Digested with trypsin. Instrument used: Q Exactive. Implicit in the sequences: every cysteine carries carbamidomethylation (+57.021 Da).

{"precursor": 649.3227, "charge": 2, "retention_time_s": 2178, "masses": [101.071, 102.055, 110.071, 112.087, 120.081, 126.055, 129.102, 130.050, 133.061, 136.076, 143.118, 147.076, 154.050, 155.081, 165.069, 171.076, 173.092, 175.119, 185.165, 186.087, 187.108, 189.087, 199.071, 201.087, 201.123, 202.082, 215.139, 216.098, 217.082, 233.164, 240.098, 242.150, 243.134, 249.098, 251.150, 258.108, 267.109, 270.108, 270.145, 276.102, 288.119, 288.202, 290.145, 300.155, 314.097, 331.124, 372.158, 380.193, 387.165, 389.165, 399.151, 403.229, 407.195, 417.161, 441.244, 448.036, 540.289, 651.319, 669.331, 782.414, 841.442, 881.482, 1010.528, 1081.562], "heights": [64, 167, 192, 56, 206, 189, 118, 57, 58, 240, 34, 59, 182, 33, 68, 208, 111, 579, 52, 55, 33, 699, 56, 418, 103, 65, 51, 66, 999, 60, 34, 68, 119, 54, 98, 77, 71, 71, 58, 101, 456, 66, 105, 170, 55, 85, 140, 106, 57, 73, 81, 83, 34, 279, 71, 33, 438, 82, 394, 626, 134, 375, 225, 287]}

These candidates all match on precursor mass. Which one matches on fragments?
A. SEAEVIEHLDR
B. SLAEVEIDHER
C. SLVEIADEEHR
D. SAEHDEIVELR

The peptide is SEAEVIEHLDR (A).

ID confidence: 0.99
Fragment assignments:
- imm E, 102.06
- imm H, 110.07
- imm R-NH3, 112.09
- int EA-CO, 173.09
- y1, 175.12
- a2, 189.09
- b2-H2O, 199.07
- int EA, 201.09
- int IE-CO, 215.14
- b2, 217.08
- int IE, 243.13
- int EH-H2O, 249.10
- int HL, 251.15
- int EH, 267.11
- b3-H2O, 270.11
- b3, 288.12
- y2, 290.15
- int AEV, 300.16
- int IEH, 380.19
- a4, 389.17
- b4-H2O, 399.15
- y3, 403.23
- b4, 417.16
- y7^2, 441.24
- y4, 540.29
- y5-H2O, 651.32
- y5, 669.33
- y6, 782.41
- y7, 881.48
- y8, 1010.53
- y9, 1081.56